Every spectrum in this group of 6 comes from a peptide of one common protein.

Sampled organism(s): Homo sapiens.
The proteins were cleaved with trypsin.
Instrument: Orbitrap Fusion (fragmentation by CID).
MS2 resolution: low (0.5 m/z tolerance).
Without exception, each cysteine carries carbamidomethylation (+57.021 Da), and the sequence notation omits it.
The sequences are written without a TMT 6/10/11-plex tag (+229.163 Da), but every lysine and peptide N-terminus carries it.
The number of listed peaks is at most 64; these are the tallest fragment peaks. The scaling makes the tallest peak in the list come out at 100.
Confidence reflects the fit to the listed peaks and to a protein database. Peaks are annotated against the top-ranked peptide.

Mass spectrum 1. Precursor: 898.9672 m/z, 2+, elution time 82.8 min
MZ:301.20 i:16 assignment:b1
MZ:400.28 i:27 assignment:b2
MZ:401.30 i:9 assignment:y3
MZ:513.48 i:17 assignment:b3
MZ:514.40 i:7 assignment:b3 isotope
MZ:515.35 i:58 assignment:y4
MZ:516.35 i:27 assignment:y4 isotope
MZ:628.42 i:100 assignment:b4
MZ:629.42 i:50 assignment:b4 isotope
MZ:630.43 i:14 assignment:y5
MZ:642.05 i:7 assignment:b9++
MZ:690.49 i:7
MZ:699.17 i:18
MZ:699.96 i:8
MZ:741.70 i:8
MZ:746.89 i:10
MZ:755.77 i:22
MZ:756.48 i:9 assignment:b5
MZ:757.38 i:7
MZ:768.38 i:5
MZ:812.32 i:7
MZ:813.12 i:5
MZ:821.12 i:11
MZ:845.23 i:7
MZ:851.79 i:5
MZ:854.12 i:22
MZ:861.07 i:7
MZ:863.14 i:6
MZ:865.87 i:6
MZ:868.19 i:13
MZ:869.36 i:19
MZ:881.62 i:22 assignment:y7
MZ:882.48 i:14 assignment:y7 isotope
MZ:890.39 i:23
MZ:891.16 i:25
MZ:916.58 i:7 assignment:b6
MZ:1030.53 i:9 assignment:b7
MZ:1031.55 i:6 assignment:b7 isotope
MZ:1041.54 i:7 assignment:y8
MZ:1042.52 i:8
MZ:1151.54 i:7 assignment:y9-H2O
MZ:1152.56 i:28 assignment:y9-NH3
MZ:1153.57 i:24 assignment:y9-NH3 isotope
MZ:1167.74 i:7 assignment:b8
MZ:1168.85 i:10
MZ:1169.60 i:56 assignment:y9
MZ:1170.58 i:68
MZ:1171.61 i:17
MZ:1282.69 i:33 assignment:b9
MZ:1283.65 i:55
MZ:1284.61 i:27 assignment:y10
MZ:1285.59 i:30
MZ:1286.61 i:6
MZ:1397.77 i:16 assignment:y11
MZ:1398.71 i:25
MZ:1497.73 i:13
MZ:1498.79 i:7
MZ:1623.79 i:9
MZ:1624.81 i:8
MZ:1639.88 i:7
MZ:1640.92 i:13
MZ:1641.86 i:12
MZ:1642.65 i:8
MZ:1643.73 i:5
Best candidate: AVIDQCNHDNILR (prob. 99%)

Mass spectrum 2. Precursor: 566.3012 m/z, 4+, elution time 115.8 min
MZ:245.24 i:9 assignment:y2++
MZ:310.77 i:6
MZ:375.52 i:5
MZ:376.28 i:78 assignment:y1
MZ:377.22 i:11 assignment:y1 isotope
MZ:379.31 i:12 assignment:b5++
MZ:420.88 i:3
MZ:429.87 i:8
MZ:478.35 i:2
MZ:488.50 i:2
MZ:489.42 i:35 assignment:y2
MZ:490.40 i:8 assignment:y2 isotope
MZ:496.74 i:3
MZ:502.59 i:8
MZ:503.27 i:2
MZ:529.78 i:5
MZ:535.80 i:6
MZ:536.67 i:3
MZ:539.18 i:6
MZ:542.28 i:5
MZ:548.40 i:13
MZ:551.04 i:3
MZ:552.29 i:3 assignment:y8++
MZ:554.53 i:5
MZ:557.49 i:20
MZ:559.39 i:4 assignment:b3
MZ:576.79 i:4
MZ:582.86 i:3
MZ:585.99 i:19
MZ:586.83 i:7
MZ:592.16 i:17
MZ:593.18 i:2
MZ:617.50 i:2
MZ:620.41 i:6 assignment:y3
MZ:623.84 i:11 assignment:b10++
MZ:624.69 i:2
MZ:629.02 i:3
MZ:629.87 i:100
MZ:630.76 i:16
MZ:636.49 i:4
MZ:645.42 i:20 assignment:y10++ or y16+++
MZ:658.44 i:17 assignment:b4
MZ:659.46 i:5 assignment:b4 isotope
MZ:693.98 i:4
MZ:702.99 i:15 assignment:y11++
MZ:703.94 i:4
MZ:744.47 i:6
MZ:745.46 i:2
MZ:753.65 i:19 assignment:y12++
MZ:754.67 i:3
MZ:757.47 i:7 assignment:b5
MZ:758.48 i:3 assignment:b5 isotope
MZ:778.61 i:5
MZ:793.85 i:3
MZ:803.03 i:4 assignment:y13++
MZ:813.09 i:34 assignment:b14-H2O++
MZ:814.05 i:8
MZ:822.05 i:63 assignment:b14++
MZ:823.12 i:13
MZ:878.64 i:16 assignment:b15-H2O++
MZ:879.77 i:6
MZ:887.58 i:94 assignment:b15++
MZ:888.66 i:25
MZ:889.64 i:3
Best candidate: VMVVVTDGESHDGSMLK (prob. 99%)

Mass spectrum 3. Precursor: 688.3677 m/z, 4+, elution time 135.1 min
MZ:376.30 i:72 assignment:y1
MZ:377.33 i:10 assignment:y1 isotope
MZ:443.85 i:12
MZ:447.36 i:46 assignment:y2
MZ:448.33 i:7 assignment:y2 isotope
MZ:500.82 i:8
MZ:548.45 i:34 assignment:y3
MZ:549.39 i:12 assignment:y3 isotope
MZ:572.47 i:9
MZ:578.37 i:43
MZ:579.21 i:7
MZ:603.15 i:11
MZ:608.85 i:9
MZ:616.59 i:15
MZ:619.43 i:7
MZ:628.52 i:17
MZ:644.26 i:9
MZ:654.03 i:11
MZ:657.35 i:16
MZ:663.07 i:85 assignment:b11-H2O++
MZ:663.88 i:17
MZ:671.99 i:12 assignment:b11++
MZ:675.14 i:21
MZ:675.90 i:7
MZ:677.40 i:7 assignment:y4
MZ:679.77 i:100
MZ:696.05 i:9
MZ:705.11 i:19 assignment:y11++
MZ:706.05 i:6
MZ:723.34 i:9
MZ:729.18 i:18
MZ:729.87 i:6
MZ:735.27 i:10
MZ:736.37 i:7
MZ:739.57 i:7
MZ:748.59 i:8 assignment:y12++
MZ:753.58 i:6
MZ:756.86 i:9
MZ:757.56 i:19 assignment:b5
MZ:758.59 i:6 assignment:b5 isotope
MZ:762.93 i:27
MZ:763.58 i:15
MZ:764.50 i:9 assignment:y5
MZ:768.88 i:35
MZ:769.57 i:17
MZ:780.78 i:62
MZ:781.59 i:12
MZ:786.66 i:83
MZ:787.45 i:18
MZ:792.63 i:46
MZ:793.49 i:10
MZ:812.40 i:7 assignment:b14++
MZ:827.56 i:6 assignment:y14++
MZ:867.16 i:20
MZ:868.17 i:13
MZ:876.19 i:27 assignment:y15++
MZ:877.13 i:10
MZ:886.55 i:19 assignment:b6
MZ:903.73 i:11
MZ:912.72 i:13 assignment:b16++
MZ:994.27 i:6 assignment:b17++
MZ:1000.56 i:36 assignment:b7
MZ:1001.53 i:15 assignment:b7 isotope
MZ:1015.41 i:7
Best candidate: VDISLENPGTSPALEAYSETAK (prob. 99%)

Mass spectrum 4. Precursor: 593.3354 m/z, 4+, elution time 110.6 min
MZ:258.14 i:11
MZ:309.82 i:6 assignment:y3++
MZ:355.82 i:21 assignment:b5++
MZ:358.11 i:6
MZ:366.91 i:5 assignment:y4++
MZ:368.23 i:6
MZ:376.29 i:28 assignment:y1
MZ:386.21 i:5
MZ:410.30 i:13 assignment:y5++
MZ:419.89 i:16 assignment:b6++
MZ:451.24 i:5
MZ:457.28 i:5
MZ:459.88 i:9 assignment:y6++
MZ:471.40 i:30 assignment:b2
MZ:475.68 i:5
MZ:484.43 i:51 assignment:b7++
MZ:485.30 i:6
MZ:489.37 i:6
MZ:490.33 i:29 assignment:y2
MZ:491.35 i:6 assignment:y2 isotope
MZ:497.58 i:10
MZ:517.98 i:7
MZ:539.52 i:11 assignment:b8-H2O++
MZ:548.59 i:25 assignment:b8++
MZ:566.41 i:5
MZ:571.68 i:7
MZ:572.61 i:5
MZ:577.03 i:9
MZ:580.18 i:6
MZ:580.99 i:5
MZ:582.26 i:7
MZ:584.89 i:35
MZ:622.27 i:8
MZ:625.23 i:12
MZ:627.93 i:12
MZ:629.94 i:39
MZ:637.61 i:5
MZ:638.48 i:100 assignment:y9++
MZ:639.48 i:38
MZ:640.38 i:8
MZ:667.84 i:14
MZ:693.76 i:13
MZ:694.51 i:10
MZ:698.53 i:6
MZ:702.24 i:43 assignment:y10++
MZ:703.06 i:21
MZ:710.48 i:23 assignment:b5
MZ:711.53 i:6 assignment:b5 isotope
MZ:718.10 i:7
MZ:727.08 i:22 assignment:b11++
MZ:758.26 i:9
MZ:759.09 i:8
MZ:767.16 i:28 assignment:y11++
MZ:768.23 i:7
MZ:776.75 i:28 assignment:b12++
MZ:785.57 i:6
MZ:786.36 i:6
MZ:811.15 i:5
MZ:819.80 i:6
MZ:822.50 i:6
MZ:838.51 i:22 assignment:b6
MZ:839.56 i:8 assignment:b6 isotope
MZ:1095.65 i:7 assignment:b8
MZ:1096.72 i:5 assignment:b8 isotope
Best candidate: QIPAAQEQPFIVSNQNK (prob. 99%)

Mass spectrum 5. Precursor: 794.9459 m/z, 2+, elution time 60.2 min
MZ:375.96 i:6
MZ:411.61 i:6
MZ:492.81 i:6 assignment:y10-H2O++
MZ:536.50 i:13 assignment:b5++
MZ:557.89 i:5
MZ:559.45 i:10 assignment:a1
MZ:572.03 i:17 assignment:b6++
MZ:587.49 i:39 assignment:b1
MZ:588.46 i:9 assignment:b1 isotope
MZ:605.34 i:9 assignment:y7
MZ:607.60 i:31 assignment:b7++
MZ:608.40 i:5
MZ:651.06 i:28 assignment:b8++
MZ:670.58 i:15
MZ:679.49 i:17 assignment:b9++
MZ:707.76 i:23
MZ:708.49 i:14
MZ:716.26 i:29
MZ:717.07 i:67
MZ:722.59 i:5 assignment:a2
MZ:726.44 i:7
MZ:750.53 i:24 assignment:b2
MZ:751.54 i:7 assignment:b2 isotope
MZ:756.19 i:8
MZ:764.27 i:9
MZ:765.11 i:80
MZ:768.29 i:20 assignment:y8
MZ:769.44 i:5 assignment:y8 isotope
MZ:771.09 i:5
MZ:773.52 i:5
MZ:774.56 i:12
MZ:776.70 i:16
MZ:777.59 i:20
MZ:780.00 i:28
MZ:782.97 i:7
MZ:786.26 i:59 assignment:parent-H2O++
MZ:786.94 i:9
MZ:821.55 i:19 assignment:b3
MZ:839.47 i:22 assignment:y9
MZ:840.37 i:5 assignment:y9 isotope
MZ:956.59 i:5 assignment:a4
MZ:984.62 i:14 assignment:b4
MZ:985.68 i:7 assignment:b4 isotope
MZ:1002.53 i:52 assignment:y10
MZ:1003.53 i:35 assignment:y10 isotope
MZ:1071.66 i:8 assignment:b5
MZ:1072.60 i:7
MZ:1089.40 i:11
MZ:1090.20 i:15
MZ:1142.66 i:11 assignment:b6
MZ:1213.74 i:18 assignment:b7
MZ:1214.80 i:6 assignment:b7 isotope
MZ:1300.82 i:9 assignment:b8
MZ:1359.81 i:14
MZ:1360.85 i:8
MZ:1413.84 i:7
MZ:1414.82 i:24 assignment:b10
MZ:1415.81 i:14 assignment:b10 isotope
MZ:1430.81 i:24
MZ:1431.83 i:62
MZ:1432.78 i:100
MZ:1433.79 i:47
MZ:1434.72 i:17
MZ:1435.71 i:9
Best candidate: KYAYSAASGGR (prob. 99%)

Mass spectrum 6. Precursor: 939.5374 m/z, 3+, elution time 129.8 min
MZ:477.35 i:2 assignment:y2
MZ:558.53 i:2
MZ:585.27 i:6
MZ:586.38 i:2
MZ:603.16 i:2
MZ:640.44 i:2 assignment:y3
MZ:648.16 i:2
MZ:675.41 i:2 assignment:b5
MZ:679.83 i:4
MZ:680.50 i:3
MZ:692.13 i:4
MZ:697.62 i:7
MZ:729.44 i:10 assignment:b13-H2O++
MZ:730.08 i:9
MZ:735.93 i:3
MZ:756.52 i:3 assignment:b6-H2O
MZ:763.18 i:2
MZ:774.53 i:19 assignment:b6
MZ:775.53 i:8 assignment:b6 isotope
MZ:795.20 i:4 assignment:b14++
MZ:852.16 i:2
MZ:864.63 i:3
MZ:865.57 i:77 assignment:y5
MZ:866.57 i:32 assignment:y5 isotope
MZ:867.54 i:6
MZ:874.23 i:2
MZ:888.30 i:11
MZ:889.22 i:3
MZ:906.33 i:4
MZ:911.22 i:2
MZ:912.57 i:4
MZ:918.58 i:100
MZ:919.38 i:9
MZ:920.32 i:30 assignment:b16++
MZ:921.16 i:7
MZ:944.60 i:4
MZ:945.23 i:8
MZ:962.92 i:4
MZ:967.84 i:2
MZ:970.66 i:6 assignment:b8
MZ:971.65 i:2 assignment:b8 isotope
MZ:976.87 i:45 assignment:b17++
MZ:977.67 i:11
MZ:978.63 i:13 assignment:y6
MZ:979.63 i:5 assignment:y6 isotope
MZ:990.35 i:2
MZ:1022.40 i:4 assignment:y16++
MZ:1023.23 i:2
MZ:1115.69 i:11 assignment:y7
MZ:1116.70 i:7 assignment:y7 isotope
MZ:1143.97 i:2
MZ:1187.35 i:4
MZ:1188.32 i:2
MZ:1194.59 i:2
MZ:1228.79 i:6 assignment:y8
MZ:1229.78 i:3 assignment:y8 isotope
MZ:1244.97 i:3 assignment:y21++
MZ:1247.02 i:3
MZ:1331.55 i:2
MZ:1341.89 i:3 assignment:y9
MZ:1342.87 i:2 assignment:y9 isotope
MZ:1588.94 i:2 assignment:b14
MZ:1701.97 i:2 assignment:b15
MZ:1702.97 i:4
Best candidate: VTTGSVPVSM(+15.99)ATVIIHIPQYTK (prob. 99%)

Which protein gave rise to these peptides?
Integrin alpha-2 (ITGA2, P17301).

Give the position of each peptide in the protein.
KYAYSAASGGR (261-271), VMVVVTDGESHDGSMLK (277-293), AVIDQCNHDNILR (294-306), VDISLENPGTSPALEAYSETAK (758-779), QIPAAQEQPFIVSNQNK (805-821), VTTGSVPVSMATVIIHIPQYTK (977-998).

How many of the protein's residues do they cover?
9% (102 of 1181 residues).